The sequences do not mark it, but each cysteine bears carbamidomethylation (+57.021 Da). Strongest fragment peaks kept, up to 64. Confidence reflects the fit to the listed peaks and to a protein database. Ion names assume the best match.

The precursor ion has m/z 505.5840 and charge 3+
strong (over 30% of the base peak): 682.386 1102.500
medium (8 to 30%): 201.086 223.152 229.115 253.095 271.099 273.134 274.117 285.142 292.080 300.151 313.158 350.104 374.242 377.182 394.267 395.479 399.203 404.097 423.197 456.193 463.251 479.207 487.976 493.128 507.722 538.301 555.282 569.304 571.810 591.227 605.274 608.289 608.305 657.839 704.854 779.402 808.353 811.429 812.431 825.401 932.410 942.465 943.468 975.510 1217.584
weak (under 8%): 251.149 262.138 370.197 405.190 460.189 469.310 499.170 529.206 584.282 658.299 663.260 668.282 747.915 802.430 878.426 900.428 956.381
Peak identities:
- 262.138: y2 +DK
- 399.203: y3 +H
- 569.304: y5 +GI
- 682.386: y6 +L
- 811.429: y7 +E
- 942.465: y8 +M
- 1102.500: y9 +C
- 608.289: y10++ +L
- 657.839: y11++ +V
- 201.086: b2 +AE
- 300.151: b3 +V
- 423.197: GIHD internal
- 943.468: y8 isotope
Best candidate: AEVLCMELGIHDK
Estimated confidence: confident
Modifications: only the fixed ones | Chemical formula: C64H107N17O21S2 | Calculated mass: 1513.7269 Da | Matched intensity: 38% | Bond coverage: 9 of 12 | Organism: Flavobacterium johnsoniae | Measured neutral mass: 1513.730 Da | Order not shown by the fragments: A1-E2, G9-I10, D12-K13

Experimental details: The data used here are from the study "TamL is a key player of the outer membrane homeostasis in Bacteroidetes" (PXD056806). Source species: Flavobacterium johnsoniae. Sample details: medium: CYE medium. The sample was digested using trypsin. Spectra from timsTOF Pro.